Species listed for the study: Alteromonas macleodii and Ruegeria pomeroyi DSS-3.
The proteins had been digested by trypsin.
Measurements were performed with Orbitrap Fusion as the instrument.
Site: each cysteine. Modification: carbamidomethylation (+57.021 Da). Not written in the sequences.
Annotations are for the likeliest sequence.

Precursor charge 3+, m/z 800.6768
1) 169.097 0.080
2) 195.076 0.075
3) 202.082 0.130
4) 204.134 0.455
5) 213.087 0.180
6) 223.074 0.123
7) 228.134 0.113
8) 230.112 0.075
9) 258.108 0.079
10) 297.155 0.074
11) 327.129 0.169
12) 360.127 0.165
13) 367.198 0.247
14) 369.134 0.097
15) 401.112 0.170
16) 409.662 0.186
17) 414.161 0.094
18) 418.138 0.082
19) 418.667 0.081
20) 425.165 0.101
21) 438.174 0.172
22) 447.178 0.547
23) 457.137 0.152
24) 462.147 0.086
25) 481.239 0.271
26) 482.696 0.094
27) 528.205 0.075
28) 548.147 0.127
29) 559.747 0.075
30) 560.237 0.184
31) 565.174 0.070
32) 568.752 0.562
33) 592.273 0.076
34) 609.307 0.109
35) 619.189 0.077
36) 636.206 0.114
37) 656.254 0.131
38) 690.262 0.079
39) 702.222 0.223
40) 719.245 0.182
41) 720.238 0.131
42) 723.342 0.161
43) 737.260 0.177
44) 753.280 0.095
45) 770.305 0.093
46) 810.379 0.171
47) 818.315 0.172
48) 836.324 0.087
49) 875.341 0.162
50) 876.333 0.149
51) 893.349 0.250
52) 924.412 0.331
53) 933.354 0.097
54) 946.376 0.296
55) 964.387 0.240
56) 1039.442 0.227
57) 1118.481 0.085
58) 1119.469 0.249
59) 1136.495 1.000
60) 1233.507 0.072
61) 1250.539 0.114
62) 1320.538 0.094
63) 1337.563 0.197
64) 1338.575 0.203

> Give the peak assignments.
1136.50 y10, 568.75 y10(2+), 204.13 y2, 924.41 y8, 946.38 b9-H2O, 481.24 y4, 893.35 b8, 1119.47 y10-NH3, 367.20 y3, 964.39 b9, 1039.44 y9, 1338.58 y12 iso1, 1337.56 y12, 560.24 y10-NH3(2+), 719.25 b6-H2O, 213.09 internal PD, 737.26 b6, 818.32 b7-H2O, 810.38 y7, 401.11 b3-NH3, 327.13 internal NPD, 875.34 b8-H2O, 723.34 y6, 720.24 b6-NH3, 202.08 internal SN, 548.15 b4-NH3, 1250.54 y11, 636.21 b5, 228.13 internal VGA, 414.16 internal SNPD, 1320.54 y12-NH3, 836.32 b7, 1118.48 y10-H2O, 418.14 b3, 258.11 b2, 619.19 b5-NH3, 592.27 y5-NH3, 528.21 internal PDNSN, 230.11 a2, 559.75 y10-H2O(2+), 1233.51 y11-NH3, 565.17 b4

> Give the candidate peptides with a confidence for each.
QECM[Oxidation]ATVGAVSNPDNSNQNYGK
Confidence in the match: 99%

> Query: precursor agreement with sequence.
The m/z calculates to 800.6779, so the error is -1.3 ppm.

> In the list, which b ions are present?
b2, b3, b4, b5, b6, b7, b8 and b9.